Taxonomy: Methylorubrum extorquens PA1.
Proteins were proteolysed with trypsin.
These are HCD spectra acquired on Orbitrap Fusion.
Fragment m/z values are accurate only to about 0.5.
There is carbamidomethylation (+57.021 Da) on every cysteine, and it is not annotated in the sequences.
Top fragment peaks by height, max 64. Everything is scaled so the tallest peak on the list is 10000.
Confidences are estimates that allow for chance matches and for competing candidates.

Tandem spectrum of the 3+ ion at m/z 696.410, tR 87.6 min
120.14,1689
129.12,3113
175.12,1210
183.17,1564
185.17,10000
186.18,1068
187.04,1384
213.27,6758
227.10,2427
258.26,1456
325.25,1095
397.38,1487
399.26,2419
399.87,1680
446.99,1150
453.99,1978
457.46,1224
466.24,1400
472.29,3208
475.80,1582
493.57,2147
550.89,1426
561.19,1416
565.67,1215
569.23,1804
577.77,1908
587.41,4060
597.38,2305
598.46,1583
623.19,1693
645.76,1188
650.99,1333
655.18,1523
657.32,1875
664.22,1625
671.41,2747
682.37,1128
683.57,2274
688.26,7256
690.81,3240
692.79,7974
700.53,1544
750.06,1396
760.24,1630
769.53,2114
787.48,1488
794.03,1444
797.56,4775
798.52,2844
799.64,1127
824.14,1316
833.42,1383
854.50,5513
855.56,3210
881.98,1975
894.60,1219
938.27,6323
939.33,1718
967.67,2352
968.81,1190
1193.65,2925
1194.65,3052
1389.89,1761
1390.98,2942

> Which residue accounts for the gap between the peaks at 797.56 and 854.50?
The separation is 56.94, consistent with glycine (G) at residue mass 57.02.

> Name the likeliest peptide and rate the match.
IVLDEKPVPEIGPLDALIR
P(correct): 99%
Runners-up: none

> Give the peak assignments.
175.12: y1, 185.17: a2, 213.27: b2, 399.26: y7(2+), 472.29: y4, 561.19: b10(2+), 587.41: y5, 597.38: y11(2+), 690.81: precursor-H2O(3+), 700.53: y6, 797.56: y7, 798.52: y7 iso1, 824.14: y15(2+), 854.50: y8, 855.56: y8 iso1, 881.98: y16(2+), 894.60: b8, 938.27: y17(2+), 967.67: y9, 968.81: y9 iso1, 1193.65: y11, 1389.89: y13